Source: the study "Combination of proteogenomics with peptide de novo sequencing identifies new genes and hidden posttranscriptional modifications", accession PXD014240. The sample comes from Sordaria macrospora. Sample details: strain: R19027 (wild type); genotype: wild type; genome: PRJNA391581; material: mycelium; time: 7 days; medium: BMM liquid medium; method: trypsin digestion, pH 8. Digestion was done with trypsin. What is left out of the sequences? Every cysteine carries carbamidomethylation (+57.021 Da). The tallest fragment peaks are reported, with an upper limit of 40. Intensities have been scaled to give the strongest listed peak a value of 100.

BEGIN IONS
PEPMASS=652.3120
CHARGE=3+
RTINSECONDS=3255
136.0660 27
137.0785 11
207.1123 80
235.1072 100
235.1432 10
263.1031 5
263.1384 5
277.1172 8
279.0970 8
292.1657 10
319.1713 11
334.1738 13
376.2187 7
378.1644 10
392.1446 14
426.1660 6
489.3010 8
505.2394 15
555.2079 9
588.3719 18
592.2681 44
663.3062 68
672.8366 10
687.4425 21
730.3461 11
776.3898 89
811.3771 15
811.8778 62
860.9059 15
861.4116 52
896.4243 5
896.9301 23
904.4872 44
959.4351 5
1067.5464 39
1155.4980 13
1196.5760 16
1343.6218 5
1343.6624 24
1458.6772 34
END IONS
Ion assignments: 319.1713 (y3 +GSR), 505.2394 (y5 +GE), 592.2681 (y6 +S), 663.3062 (y7 +A), 776.3898 (y8 +L), 904.4872 (y9 +K), 1067.5464 (y10 +Y), 1196.5760 (y11 +E), 1343.6624 (y12 +F), 1458.6772 (y13 +D), 811.3771 (y14++ +Y), 860.9059 (y15++ +V), 896.4243 (y16++ +A), 235.1072 (b2 +YA), 334.1738 (b3 +V), 207.1123 (a2), 235.1432 (VY-CO internal), 263.1031 (DF internal), 263.1384 (VY internal), 277.1172 (FE internal), 279.0970 (YD internal), 292.1657 (YK internal), 378.1644 (VYD internal), 392.1446 (DFE internal), 426.1660 (YDF internal), 555.2079 (YDFE internal)
Proposed sequence: YAVYDFEYKLASGEGSR (99%)
Elemental formula: C89H127N21O29
Explained intensity: 72%
Protein match: Cofilin (SMACR_12757, A0A8S9A0L3)
Protein positions: 57-73
Taxon: Sordaria macrospora
Precursor neutral mass: 1953.914 Da
Residues whose order the peaks leave open: G13-E14, G15-R17
Likely also present: LPRPM(ox)NDEDALVVIASAK, 3+, precursor 652.35. Ions: 376.2187 (y4), 489.3010 (y5), 588.3719 (y6), 687.4425 (y7)